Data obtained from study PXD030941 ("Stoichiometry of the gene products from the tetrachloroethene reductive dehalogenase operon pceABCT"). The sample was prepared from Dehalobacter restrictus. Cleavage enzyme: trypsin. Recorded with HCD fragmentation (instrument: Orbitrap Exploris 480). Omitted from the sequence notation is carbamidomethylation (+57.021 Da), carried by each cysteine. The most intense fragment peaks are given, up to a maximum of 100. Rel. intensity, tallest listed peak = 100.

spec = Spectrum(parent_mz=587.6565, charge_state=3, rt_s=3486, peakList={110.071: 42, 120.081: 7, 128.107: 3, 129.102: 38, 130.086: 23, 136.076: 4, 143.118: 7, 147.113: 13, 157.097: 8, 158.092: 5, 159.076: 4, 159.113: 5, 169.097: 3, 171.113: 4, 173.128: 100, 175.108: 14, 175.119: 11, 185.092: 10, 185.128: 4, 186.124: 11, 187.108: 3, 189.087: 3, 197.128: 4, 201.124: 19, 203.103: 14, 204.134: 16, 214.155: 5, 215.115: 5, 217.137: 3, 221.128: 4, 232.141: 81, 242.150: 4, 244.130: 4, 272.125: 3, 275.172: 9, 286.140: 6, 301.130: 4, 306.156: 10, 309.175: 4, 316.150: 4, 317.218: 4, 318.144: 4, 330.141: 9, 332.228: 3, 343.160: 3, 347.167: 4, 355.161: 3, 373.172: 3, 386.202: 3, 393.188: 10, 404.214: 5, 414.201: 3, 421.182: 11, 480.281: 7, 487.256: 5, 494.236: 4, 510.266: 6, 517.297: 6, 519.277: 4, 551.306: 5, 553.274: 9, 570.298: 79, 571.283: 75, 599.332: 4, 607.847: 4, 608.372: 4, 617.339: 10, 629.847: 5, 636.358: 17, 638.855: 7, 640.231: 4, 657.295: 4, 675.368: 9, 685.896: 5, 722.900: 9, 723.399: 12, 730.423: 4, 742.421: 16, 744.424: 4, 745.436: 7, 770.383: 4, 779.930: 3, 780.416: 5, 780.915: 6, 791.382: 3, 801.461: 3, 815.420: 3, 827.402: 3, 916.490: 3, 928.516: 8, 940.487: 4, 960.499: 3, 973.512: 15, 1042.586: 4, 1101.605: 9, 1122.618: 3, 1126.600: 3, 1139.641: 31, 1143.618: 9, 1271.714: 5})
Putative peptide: TTTSVGLGDALHYLGKK, probability 95%
Theoretical neutral mass: 1759.9468 Da
Backbone bonds with an ion: 9 of 16
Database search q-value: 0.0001
Protein match: Formate--tetrahydrofolate ligase (fhs, A0A857DEV4)
Location: 74-90
Protein's organism: Dehalobacter restrictus
Precursor neutral mass: 1759.948 Da
Order not fixed by the main ion series: T3-S4, G8-L11, Y13-L14, G15-K16
Peaks accounted for:
- 110.071: imm H
- 129.102: y1-H2O
- 130.086: y1-NH3
- 136.076: imm Y
- 147.113: y1
- 175.108: a2
- 185.092: b2-H2O
- 203.103: b2
- 286.140: b3-H2O
- 332.228: y3
- 373.172: b4-H2O
- 551.306: y10++
- 599.332: y11-NH3++
- 607.847: y11++
- 608.372: y5
- 636.358: y12++
- 685.896: y13++
- 745.436: y6
- 779.930: y15++
- 1101.605: y10
- 1271.714: y12